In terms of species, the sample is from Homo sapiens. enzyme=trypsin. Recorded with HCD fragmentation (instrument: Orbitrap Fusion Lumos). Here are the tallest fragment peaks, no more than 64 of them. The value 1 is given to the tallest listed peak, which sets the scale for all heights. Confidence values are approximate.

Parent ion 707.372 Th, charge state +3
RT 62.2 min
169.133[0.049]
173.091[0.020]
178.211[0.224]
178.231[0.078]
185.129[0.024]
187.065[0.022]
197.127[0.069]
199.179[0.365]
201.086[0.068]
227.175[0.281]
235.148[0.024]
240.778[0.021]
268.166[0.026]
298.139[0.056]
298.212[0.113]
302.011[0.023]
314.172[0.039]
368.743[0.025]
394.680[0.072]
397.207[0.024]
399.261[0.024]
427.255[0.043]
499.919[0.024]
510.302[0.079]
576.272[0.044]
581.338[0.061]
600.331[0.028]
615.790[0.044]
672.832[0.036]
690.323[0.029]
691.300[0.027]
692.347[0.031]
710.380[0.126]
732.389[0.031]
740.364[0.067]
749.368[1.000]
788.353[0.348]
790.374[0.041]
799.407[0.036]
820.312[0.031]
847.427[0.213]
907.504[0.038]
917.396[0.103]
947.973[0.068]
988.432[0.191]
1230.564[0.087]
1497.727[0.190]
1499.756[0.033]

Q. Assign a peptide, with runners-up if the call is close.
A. LLAEPVPGIK[+114.0429]AEPDESNAR
Certainty: 99%

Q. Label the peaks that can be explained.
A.
169.133: internal PV-CO
173.091: internal AE-CO
185.129: internal LA
197.127: internal PV
199.179: a2
201.086: internal AE
227.175: b2
268.166: internal PGI
298.139: internal AEP
298.212: b3
314.172: internal LAE
394.680: y7^2
397.207: internal AEPV
399.261: a4
427.255: b4
510.302: internal PGIK[+114.0429]
576.272: y5
581.338: internal PGIK[+114.0429]A
615.790: y10^2
691.300: y6
710.380: internal PGIK[+114.0429]AE
740.364: y13-H2O^2
749.368: y13^2
788.353: y7
847.427: y15^2
917.396: y8
988.432: y9
1230.564: y10
1497.727: y13

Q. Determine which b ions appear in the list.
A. b2, b3 and b4.